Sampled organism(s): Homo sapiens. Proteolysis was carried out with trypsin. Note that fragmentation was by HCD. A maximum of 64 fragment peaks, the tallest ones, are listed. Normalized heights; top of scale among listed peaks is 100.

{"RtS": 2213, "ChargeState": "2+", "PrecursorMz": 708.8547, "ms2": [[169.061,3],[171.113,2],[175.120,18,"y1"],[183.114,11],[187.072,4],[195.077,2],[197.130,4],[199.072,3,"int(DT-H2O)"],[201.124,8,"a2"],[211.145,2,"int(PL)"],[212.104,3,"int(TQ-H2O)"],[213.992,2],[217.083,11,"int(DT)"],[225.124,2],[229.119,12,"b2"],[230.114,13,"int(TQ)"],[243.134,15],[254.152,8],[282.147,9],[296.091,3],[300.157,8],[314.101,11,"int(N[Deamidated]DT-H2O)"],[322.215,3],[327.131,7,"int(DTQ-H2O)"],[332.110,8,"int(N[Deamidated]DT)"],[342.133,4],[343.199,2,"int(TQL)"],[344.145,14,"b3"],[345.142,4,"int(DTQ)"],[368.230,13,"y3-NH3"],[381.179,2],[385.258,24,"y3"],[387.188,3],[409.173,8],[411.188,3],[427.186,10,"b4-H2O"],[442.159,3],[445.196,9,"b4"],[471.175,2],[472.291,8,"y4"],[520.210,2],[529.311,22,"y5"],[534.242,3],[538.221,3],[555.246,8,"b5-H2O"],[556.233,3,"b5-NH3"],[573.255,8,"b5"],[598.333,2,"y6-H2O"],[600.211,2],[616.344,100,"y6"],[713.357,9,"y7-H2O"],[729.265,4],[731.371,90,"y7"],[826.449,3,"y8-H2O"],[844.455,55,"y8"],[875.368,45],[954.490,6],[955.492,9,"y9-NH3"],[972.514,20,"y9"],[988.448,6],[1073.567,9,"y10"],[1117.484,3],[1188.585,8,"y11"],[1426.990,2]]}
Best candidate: LN[Deamidated]DTQLDSGSPLR - 0.99
Formula: C58H97N17O24
Backbone bonds with an ion: 10 of 12
Protein: Contactin-5 (CNTN5, O94779)
Protein positions: 396-408
Stretches of unproven order: L1-N2, P11-L12